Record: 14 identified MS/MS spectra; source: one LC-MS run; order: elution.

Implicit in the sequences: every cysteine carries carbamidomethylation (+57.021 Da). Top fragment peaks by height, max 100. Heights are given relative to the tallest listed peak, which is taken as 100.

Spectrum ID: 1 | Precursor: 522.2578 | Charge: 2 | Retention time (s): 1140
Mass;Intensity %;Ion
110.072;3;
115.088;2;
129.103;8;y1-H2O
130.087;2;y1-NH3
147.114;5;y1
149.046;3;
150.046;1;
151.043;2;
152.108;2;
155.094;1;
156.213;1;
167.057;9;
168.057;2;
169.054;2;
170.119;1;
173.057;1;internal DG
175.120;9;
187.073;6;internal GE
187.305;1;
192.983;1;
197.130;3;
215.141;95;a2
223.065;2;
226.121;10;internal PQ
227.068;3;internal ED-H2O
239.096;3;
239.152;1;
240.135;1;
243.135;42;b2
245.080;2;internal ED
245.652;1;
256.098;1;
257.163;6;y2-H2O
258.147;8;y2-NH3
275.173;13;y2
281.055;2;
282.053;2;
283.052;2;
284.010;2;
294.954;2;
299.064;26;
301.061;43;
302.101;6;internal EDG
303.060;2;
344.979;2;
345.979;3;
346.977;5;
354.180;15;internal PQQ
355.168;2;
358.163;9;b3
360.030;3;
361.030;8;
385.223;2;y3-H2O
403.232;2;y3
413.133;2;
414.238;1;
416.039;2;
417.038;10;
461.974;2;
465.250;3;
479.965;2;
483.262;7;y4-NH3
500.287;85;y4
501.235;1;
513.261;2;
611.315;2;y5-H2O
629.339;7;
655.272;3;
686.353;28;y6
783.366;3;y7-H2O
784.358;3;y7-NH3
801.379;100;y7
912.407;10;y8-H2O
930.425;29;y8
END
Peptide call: LEDGEPQQK
ID confidence: 0.99

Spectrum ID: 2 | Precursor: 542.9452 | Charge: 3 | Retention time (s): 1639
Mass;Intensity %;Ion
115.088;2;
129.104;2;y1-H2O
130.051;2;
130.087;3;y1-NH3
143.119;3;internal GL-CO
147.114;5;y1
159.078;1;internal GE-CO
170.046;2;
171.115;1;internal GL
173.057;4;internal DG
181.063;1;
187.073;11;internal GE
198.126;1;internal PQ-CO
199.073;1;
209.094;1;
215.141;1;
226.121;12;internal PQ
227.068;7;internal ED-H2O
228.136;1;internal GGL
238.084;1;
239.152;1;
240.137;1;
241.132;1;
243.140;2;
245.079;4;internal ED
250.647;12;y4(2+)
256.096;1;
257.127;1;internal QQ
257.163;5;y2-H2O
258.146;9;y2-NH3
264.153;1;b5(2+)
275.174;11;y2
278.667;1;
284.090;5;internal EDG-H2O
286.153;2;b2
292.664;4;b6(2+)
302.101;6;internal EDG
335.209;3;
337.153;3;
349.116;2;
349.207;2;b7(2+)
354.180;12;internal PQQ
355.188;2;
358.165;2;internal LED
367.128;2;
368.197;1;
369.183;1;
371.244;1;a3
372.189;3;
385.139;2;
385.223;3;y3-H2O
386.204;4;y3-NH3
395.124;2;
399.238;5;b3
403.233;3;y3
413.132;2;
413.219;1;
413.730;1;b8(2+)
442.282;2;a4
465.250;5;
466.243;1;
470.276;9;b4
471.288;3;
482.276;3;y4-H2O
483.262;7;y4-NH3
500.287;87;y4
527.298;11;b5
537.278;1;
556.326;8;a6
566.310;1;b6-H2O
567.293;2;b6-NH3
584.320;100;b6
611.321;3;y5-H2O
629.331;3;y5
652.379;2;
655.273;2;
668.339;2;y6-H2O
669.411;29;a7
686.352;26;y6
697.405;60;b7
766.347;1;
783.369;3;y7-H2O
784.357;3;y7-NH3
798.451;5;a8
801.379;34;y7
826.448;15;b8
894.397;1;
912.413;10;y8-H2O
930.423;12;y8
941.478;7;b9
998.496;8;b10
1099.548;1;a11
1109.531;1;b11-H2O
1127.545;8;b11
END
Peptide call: RELAGGLEDGEPQQK
ID confidence: 0.99

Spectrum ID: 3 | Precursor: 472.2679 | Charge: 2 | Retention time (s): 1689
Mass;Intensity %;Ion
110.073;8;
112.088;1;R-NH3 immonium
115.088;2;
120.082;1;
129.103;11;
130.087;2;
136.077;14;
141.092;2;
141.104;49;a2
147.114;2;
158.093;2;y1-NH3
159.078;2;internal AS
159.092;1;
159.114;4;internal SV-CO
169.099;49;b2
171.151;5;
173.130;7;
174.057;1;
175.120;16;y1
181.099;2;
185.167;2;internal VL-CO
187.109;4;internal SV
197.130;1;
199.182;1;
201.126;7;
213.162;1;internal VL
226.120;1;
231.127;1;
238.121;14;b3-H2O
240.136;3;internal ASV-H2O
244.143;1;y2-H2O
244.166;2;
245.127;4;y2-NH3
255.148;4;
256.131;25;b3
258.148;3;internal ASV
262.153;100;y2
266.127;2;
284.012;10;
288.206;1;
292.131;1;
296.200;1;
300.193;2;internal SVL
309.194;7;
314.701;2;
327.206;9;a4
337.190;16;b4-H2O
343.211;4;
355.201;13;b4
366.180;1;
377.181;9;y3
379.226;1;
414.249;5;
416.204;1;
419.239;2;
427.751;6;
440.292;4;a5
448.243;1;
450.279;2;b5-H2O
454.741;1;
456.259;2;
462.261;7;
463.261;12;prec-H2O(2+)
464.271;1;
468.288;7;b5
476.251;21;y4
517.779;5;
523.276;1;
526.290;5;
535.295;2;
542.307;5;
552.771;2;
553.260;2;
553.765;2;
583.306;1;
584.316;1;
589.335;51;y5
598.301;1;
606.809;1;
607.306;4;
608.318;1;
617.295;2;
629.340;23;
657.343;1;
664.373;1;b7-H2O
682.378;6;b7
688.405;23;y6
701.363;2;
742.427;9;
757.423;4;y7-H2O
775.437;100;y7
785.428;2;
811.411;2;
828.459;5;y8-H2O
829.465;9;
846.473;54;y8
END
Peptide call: PASVLVDSR
ID confidence: 0.99

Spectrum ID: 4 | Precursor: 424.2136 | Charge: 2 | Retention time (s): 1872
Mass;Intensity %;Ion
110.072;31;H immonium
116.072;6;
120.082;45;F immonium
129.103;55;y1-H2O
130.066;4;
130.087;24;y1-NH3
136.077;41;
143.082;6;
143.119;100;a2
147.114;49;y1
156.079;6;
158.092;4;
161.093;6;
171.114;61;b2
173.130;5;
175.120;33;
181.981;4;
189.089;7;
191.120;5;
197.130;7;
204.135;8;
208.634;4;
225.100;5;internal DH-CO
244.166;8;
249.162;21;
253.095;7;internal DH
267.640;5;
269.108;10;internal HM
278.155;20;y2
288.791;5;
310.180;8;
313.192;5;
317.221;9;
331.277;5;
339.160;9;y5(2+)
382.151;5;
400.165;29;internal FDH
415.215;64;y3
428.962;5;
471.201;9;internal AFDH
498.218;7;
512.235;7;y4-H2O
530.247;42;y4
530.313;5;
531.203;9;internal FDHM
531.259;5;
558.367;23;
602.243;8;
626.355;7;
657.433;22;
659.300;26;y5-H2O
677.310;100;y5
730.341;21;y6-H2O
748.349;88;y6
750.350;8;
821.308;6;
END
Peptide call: VAFDHMK
ID confidence: 0.99

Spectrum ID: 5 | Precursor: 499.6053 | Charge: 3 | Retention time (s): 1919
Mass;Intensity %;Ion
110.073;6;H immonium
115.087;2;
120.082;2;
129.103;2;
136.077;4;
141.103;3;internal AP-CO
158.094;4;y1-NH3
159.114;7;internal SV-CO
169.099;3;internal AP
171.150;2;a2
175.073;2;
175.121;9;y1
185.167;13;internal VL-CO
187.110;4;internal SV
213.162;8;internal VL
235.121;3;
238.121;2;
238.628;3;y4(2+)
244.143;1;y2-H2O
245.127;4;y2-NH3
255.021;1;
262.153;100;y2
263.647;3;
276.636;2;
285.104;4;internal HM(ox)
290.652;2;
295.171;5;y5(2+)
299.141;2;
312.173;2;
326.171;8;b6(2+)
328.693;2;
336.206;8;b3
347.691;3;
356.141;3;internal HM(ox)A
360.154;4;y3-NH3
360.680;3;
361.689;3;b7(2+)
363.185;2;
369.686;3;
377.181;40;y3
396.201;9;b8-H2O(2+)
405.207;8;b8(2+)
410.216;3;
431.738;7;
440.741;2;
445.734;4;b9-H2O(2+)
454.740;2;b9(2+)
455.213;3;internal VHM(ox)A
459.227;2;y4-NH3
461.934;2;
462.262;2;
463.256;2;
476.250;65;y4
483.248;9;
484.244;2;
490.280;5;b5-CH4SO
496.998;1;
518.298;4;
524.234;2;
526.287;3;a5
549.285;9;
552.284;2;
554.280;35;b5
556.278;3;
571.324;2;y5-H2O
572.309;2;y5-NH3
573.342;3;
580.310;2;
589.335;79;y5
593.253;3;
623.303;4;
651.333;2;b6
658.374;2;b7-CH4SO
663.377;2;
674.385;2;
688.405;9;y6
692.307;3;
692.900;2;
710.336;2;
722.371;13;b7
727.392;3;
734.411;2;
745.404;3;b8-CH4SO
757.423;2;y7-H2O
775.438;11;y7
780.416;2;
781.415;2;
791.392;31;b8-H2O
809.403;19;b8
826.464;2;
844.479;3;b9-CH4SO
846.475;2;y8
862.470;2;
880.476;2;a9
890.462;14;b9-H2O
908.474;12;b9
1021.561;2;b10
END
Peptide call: VVHM(ox)APASVLVDSR
ID confidence: 0.99

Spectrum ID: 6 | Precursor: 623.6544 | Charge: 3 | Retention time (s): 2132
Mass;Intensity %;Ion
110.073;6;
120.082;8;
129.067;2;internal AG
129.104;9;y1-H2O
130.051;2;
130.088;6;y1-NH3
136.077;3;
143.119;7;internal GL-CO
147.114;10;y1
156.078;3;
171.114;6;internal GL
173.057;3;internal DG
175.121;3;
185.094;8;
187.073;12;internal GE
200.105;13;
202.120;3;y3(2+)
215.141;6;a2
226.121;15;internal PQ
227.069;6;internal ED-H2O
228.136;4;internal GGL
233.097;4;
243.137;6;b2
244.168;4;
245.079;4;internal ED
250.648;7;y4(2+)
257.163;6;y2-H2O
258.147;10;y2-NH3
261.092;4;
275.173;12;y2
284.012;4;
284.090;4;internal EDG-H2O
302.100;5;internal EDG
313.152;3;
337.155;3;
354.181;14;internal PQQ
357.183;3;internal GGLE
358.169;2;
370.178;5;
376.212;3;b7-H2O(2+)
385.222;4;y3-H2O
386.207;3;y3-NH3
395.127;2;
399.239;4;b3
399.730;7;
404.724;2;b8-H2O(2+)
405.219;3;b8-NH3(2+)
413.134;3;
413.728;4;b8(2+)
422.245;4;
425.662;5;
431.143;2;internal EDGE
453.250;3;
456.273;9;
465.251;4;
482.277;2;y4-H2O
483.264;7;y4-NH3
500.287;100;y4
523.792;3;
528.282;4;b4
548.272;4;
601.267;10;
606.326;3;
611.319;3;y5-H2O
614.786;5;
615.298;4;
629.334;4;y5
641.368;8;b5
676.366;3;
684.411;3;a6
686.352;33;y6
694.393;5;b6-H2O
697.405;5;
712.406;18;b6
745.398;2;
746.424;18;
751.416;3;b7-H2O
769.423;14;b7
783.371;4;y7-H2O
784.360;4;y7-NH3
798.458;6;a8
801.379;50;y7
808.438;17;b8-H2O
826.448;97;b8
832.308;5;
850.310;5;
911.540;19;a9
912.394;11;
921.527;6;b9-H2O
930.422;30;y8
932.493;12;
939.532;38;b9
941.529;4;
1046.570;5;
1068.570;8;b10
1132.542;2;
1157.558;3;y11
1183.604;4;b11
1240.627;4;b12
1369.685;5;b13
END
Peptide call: (ac)-LSRELAGGLEDGEPQQK
ID confidence: 0.99

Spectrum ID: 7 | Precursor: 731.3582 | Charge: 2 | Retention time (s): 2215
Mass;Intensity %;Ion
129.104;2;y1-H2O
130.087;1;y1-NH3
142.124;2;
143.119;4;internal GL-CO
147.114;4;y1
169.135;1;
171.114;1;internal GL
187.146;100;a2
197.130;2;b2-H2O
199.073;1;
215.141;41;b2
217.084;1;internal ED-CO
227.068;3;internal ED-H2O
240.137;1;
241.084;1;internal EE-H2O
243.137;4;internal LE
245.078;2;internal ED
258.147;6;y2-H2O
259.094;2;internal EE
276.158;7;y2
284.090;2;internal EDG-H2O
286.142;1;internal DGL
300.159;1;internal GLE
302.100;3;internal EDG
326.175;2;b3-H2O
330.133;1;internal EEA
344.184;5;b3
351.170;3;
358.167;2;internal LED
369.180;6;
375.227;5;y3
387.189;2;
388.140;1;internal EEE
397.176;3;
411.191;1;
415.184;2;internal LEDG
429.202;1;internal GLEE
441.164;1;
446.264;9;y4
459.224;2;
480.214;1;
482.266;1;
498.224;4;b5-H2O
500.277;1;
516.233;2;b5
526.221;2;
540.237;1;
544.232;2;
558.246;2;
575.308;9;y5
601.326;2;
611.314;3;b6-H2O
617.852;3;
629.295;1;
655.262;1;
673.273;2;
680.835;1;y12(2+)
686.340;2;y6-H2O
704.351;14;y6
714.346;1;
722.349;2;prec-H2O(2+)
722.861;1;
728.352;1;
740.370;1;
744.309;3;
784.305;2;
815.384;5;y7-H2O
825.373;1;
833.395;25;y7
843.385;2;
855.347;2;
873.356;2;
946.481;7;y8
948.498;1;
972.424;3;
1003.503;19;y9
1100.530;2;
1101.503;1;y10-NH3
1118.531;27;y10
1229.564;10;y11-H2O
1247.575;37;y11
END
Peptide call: TLEDGLEEEAVEK
ID confidence: 0.99

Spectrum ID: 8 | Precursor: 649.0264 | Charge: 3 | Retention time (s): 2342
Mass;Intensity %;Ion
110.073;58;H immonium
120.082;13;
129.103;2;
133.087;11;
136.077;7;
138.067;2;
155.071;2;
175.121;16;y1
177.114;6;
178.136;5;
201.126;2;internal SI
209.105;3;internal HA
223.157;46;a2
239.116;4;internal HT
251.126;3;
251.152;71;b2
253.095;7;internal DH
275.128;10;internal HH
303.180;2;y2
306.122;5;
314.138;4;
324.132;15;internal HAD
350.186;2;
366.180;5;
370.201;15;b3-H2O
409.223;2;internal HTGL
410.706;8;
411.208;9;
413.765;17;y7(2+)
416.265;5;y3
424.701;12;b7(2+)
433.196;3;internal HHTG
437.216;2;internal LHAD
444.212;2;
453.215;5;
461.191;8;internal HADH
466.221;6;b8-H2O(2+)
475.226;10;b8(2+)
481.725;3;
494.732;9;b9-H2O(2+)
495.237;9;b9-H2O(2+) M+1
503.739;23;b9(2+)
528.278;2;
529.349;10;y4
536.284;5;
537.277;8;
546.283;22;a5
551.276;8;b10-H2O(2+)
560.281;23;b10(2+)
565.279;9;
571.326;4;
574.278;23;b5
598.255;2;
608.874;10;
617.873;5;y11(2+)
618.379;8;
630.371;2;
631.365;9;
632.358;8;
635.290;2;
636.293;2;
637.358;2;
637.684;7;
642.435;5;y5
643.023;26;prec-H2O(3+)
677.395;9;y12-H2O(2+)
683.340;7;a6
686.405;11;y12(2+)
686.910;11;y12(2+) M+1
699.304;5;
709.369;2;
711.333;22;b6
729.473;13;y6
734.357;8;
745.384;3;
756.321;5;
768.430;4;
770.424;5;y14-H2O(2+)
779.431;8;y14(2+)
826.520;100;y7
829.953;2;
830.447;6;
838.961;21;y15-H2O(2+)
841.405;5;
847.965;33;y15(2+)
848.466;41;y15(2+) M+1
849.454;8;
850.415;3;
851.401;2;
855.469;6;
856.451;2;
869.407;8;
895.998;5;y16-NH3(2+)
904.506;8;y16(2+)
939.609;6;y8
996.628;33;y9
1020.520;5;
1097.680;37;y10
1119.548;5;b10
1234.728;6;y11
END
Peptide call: HLHADHHTGLPSILLQR
ID confidence: 0.99

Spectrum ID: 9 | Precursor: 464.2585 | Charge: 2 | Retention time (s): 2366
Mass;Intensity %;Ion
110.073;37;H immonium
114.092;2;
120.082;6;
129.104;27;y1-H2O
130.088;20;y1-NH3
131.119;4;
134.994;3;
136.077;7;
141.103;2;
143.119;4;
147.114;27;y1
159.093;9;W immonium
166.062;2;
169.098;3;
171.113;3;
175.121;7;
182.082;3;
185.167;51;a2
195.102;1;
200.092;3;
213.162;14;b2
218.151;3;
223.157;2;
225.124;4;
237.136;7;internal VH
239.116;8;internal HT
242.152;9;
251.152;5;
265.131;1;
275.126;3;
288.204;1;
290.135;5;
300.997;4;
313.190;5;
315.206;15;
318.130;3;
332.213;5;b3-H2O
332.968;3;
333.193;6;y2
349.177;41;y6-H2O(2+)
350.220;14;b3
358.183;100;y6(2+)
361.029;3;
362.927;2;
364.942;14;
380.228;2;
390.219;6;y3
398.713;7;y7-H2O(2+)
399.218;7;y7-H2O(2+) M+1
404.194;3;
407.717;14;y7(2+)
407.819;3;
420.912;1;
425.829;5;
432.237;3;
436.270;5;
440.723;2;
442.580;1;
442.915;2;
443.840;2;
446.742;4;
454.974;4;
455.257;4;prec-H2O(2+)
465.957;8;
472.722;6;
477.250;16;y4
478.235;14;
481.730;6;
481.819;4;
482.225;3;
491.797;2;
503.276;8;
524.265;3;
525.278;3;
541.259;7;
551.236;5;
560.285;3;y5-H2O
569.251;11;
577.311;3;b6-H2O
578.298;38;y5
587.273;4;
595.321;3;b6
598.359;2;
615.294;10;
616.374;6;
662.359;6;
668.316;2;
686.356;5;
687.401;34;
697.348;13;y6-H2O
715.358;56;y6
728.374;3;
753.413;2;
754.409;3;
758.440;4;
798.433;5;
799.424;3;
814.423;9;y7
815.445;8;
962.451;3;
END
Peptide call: LVHTSGWK
ID confidence: 0.99

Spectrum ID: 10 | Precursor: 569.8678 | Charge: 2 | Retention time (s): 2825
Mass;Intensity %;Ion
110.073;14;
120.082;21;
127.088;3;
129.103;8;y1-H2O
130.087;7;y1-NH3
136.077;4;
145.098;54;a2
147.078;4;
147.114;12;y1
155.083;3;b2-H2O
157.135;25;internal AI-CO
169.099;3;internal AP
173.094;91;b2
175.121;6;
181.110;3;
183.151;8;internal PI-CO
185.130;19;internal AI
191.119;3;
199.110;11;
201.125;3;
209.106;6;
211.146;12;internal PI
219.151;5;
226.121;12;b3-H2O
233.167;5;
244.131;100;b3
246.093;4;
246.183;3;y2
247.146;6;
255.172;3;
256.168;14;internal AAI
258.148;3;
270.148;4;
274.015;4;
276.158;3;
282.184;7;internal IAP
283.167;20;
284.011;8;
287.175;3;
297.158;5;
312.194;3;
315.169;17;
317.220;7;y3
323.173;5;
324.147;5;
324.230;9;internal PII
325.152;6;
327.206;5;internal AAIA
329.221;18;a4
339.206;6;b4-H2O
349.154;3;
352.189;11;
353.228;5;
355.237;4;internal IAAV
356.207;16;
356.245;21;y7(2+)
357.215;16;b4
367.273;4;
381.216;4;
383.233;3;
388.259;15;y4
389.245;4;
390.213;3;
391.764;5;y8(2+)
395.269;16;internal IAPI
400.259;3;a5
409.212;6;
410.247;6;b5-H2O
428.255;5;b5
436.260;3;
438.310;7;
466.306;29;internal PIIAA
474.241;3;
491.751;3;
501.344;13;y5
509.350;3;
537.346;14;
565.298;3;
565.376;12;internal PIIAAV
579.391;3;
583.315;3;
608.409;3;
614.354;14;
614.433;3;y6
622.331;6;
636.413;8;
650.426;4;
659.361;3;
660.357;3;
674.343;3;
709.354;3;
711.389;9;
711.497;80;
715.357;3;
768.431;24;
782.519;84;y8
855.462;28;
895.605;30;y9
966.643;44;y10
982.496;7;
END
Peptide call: TAAIAPIIAAVK
ID confidence: 0.99

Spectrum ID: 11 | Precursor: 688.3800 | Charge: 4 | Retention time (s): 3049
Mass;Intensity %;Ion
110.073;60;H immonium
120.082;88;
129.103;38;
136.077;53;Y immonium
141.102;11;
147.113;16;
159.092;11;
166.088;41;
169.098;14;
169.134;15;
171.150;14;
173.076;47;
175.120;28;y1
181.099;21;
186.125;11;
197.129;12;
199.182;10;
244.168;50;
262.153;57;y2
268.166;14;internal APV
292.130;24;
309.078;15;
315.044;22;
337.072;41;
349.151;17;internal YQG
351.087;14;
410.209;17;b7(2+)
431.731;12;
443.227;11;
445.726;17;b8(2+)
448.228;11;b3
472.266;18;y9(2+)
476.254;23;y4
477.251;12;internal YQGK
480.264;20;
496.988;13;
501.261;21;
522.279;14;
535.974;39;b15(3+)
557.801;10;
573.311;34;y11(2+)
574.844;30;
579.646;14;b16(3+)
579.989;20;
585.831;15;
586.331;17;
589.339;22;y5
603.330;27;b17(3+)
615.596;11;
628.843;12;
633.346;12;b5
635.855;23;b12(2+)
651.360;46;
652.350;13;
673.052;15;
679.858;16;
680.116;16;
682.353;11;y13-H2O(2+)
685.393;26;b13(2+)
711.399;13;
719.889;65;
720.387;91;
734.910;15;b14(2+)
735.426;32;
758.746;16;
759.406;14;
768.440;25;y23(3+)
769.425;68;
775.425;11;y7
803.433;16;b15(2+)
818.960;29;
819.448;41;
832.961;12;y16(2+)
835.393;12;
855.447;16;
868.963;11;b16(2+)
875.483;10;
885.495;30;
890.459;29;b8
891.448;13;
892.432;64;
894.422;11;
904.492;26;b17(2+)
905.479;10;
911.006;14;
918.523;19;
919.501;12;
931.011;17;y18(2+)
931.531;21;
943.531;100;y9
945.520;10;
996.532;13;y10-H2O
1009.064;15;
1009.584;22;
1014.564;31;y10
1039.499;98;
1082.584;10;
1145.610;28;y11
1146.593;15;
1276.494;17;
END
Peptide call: RYQGKADAPVALVVHMAPASVLVDSR
ID confidence: 0.99

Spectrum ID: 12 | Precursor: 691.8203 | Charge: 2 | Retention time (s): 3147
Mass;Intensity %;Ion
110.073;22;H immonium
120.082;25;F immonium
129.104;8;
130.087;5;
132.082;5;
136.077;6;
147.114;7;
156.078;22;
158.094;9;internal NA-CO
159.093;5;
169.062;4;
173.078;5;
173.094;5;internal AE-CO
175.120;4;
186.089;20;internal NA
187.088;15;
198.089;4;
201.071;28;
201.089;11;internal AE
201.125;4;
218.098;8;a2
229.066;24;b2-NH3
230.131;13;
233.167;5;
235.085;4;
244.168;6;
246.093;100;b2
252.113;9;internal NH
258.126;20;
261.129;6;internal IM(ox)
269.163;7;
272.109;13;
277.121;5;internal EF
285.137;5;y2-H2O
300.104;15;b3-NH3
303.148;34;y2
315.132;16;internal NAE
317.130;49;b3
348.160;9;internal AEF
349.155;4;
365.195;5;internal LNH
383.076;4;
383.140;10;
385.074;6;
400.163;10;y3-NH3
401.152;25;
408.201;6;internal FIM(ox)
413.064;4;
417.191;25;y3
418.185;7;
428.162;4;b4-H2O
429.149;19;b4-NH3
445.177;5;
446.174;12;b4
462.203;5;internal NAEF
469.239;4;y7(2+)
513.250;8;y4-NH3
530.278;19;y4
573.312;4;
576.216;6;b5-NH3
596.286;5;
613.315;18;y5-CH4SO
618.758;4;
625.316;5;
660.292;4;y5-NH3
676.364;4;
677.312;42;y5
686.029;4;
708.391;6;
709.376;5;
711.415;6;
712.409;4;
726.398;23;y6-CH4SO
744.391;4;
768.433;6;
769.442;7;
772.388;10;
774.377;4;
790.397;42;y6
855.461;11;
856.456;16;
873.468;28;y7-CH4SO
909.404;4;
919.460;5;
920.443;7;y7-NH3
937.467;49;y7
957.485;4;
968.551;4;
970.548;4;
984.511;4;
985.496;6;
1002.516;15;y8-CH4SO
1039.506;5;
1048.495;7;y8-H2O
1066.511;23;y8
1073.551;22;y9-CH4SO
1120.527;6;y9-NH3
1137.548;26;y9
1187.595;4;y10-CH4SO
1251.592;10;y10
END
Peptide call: MNAEFIM(ox)LNHF
ID confidence: 0.99

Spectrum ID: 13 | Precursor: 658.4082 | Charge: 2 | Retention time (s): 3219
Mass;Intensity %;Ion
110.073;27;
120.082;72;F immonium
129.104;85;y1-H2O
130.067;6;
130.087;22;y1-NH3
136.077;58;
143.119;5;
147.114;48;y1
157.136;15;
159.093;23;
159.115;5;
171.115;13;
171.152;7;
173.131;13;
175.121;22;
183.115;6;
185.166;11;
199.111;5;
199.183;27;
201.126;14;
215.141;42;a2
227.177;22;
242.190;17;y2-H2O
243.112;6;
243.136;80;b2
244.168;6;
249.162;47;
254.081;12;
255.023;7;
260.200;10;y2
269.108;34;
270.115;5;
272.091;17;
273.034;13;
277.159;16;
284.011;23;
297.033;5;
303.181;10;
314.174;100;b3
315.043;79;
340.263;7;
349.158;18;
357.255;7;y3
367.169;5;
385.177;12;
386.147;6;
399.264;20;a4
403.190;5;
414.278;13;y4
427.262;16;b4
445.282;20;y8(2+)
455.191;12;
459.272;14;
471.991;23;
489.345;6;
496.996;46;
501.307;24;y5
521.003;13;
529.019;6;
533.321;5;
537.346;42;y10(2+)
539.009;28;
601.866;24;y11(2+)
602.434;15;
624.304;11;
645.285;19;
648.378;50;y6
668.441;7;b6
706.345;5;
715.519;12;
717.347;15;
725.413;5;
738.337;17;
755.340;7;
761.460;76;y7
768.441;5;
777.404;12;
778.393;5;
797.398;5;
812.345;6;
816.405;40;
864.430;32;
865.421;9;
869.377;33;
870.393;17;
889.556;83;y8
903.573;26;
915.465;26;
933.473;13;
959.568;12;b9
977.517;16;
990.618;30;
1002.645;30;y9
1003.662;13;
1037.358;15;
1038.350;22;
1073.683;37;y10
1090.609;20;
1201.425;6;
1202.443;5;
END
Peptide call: LEAIKIFSGPLK
ID confidence: 0.99

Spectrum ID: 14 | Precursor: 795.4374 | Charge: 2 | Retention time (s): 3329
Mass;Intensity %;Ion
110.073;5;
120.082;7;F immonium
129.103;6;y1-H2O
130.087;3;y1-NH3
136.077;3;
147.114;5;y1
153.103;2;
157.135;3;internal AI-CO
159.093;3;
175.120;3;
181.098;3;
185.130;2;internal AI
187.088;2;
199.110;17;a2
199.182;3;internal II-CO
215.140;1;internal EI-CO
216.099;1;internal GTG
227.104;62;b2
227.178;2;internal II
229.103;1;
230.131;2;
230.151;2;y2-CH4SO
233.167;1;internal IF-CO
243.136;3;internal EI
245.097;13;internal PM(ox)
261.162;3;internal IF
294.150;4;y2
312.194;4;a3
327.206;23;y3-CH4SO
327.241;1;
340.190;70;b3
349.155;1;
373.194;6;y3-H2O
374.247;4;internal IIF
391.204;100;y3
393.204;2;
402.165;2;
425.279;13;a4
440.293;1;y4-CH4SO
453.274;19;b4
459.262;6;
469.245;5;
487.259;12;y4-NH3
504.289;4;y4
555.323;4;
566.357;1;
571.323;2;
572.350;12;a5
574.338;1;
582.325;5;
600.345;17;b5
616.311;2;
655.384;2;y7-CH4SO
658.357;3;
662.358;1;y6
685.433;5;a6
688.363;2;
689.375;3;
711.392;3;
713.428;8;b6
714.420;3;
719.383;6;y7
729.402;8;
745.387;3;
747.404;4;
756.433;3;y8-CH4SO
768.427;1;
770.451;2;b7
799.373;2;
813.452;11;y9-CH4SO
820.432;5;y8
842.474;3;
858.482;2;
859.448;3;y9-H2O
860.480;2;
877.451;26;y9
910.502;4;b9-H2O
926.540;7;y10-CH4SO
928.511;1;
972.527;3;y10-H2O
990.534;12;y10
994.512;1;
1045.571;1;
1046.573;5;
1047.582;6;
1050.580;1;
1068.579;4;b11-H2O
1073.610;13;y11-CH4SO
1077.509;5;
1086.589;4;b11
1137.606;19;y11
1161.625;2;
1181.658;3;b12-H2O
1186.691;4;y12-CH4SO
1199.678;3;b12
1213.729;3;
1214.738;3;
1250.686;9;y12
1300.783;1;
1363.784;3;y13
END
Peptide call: PEIIFLGTGSAIPM(ox)K
ID confidence: 0.99

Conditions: The sample comes from Homo sapiens. Fragmentation was carried out by HCD.